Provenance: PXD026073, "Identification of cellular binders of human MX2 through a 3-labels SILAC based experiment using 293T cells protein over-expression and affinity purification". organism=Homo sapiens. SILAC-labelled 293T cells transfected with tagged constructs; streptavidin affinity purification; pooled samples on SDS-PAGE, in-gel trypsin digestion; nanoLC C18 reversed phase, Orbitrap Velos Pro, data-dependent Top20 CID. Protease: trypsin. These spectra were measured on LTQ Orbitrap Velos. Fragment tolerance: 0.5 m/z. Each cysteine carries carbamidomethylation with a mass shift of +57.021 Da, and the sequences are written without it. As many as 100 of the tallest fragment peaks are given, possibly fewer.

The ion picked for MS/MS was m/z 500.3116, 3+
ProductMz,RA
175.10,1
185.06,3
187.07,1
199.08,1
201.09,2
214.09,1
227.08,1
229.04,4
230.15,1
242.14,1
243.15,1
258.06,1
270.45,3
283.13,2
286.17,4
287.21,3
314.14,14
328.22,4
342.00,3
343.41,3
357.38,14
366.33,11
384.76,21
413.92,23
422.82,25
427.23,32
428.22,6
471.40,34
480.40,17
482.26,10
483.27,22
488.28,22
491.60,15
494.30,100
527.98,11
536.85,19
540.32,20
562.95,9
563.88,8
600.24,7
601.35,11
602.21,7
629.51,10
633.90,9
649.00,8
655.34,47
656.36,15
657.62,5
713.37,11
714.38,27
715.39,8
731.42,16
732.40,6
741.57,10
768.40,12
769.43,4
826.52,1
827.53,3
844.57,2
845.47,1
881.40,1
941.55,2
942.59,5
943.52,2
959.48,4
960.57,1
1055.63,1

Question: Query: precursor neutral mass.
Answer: 1497.913 Da, from (m/z − 1.00728) × 3.

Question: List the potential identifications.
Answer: QLR(+10)PLLLDLLER(+10)
How sure: confident, 99%

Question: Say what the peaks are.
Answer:
mz,ion
185.06,y1+
242.14,b2+
314.14,y2+
328.22,y5++
357.38,b6-H2O++
366.33,b6++
384.76,y6++
413.92,b7-H2O++ or y10-H2O+++
422.82,b7++
427.23,y3+
428.22,y3+ 13C
471.40,b8-H2O++
480.40,b8++
488.28,b4-NH3+
494.30,prec-H2O+++
527.98,b9-H2O++
536.85,b9++
540.32,y4+
601.35,b5-NH3+
629.51,y10++
649.00,b11-H2O++
655.34,y5+
656.36,y5+ 13C
731.42,b6+
732.40,b6+ 13C
768.40,y6+
769.43,y6+ 13C
827.53,b7-NH3+
844.57,b7+
845.47,b7+ 13C
942.59,b8-NH3+
943.52,b8-NH3+ 13C
959.48,b8+
960.57,b8+ 13C

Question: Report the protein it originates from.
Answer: Midasin (MDN1, Q9NU22), residues 64 to 75.